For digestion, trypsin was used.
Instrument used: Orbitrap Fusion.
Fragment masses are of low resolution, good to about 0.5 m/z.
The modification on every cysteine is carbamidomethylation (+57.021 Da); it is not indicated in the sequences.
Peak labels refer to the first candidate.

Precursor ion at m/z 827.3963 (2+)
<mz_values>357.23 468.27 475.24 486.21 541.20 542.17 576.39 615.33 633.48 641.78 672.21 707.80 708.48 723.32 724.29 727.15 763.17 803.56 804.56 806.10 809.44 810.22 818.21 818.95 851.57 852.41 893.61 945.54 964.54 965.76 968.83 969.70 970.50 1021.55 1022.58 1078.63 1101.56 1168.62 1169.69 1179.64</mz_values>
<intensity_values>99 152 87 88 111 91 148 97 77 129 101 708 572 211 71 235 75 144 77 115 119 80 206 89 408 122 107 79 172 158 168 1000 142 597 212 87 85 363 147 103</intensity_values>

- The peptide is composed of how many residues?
  A total of 15 residues.

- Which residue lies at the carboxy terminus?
  Arginine, R.

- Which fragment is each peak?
  * 475.24 = y4
* 576.39 = y5
* 723.32 = y6
* 851.57 = y7
* 964.54 = y8
* 1021.55 = y9
* 1168.62 = y10
* 763.17 = y14^2
* 486.21 = b5
* 633.48 = b6
* 803.56 = b8
* 1078.63 = b10
* 1179.64 = b11
* 468.27 = b5-H2O
* 615.33 = b6-H2O
* 724.29 = y6 13C
* 804.56 = b8 13C
* 852.41 = y7 13C
* 1022.58 = y9 13C
* 1169.69 = y10 13C

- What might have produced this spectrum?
  EDGALFGIQFTNEGR
Confidence in the match: 0.99